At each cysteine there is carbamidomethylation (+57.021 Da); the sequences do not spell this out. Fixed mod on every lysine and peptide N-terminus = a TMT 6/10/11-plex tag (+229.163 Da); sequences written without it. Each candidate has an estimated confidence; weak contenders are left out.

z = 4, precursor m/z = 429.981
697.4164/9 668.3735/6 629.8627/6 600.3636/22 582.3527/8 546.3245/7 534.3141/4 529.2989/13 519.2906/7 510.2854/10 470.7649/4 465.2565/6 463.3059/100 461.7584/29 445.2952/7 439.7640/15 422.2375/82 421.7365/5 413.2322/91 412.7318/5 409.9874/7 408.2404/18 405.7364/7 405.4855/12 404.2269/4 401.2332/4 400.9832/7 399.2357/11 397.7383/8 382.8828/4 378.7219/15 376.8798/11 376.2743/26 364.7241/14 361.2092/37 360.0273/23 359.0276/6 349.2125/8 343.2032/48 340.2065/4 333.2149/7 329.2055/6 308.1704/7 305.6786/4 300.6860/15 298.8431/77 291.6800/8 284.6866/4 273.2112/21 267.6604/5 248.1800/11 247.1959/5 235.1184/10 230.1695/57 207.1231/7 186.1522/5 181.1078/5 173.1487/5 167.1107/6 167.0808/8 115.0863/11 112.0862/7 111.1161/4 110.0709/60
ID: MPARAS[+79.9663]PPHSK (secure)
Modified residues: phosphorylation on S6 | Elemental formula: C66[13C]8H124N19[15N]2O21PS | Matched intensity: 60% | Cleavages seen: 9 of 10 | From protein: Fibrosin-1-like protein (FBRSL1, Q9HCM7) | Protein positions: 839-849 | Organism: Homo sapiens | Observed mass: 1715.895 Da
Assigned peaks:
697.4164/9 [y4] 668.3735/6 [b4-17] 629.8627/6 [y10-98^2] 600.3636/22 [y3] 582.3527/8 [y3-18] 546.3245/7 [?] 534.3141/4 [?] 529.2989/13 [b3] 519.2906/7 [?] 510.2854/10 [b8-98^2] 470.7649/4 [?] 465.2565/6 [?] 463.3059/100 [y2] 461.7584/29 [b7-98^2] 445.2952/7 [y2-18] 439.7640/15 [?] 422.2375/82 [?] 421.7365/5 [?] 413.2322/91 [b6-98^2] 412.7318/5 [?] 409.9874/7 [?] 408.2404/18 [?] 405.7364/7 [prec-98^4 M+1] 405.4855/12 [prec-98^4] 404.2269/4 [?] 401.2332/4 [?] 400.9832/7 [?] 399.2357/11 [?] 397.7383/8 [y5^2] 382.8828/4 [?] 378.7219/15 [b5^2] 376.8798/11 [?] 376.2743/26 [y1] 364.7241/14 [?] 361.2092/37 [b1] 360.0273/23 [?] 359.0276/6 [?] 349.2125/8 [y4^2] 343.2032/48 [b4^2] 340.2065/4 [y4-18^2] 333.2149/7 [a1] 329.2055/6 [?] 308.1704/7 [?] 305.6786/4 [?] 300.6860/15 [y3^2] 298.8431/77 [?] 291.6800/8 [y3-18^2] 284.6866/4 [?] 273.2112/21 [?] 267.6604/5 [?] 248.1800/11 [?] 247.1959/5 [?] 235.1184/10 [int. PH] 230.1695/57 [tag ion] 207.1231/7 [int. PH-28] 186.1522/5 [?] 181.1078/5 [?] 173.1487/5 [?] 167.1107/6 [?] 167.0808/8 [?] 115.0863/11 [?] 112.0862/7 [Imm-R-17] 111.1161/4 [?] 110.0709/60 [Imm-H]

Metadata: The sample was obtained from Homo sapiens. Proteins were cut into peptides with trypsin. Spectra from Q Exactive.